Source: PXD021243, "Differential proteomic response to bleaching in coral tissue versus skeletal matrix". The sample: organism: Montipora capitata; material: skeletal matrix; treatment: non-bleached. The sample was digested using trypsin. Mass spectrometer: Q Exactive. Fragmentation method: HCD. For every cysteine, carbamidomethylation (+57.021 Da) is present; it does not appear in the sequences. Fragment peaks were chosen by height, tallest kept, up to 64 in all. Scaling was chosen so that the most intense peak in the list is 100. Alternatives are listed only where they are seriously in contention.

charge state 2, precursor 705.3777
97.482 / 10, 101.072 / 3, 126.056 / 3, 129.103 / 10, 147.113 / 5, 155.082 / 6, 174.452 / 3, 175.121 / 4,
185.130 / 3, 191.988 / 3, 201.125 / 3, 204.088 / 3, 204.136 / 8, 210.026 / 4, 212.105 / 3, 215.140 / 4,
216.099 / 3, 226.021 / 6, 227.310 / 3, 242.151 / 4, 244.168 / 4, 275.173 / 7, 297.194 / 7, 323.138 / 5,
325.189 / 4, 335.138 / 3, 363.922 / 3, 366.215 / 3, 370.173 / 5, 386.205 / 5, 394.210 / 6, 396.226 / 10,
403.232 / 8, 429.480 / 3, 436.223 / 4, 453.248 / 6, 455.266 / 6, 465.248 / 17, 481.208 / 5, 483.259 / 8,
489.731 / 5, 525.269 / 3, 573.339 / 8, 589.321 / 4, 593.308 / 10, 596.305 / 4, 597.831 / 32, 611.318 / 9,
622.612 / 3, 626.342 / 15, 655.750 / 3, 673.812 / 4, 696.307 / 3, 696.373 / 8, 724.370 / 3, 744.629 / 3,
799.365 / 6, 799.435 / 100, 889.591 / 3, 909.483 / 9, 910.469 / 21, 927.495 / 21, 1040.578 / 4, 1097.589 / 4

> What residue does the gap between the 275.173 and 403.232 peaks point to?
For a gap of 128.059, the match is glutamine (Q), with residue mass 128.059.

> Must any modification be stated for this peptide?
Negative.

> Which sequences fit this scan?
ASGPGLQPEGIQAGK (99%)

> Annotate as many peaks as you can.
y1 = 147.113, y2 = 204.136, y3 = 275.173, y4 = 403.232, y6 = 573.339, y8 = 799.435, y9 = 927.495, y10 = 1040.578, y12²⁺ = 597.831, y13²⁺ = 626.342, b3 = 216.099, b5 = 370.173, b6 = 483.259, b7 = 611.318, y1-H2O = 129.103, y4-NH3 = 386.205, y9-H2O = 909.483, y9-NH3 = 910.469, y12-NH3²⁺ = 589.321, b6-H2O = 465.248, b7-H2O = 593.308, a6 = 455.266, precursor-H2O²⁺ = 696.373, GP internal = 155.082, GPG internal = 212.105, LQ internal = 242.151, GPGL internal = 325.189, PGLQ internal = 396.226, PEGIQ internal = 525.269, PEGIQA internal = 596.305, Imm-Q = 101.072

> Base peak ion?
The identity of the m/z 799.435 peak is y8: the last 8 residues (PEGIQAGK), charge 1+.

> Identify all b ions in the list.
b3, b5, b6 and b7.

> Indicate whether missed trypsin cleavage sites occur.
None.